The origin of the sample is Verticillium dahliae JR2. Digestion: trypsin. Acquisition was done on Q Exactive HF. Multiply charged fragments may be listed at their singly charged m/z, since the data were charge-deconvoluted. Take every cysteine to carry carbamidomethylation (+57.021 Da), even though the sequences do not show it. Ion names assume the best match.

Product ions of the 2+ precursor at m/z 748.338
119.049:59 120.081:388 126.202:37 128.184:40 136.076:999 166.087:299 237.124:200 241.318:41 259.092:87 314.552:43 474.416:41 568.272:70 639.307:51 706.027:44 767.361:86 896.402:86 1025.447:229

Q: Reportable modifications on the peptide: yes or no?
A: No, none.

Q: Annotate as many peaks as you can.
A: y1 +F 166.09; y2 +A 237.12; b5 568.27; b6 +A 639.31; b7 +Q 767.36; b8 +E 896.40; b9 +E 1025.45; int EE 259.09; imm F 120.08; imm Y 136.08

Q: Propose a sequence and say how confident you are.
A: NPQDIAQEEYAAF
Conf.: 99%

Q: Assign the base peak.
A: The m/z 136.076 peak is imm Y, meaning the immonium ion of tyrosine.

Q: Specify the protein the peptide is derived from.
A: Histidine kinase/HSP90-like ATPase domain-containing protein (BJF96_g10073, A0AA44W839), residues 274 to 286.

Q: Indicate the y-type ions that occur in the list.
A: y1 and y2.

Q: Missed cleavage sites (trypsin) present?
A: None were missed.